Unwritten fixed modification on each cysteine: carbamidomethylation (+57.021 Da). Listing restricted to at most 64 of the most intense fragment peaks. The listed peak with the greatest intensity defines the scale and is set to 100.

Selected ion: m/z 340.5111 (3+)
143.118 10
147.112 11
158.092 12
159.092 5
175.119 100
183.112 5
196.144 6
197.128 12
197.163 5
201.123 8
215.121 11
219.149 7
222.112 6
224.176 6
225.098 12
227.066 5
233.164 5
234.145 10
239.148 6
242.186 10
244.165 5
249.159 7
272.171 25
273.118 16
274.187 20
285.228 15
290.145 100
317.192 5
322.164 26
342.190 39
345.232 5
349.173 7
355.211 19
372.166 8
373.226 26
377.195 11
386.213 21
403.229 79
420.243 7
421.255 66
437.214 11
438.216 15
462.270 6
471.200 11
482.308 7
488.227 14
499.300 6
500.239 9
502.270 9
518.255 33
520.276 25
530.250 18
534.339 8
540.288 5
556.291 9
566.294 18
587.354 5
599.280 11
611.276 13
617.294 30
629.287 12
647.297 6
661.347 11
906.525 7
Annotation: -
Best match: no confident match
Neutral mass: 1018.511 Da

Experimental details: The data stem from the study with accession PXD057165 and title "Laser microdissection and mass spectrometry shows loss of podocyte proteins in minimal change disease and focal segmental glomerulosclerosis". Sample from Homo sapiens. Experimental condition: material: kidney glomeruli (laser-microdissected, FFPE biopsy); clinical group: membranous nephropathy. Proteolytic enzyme: trypsin. These spectra were measured on Q Exactive.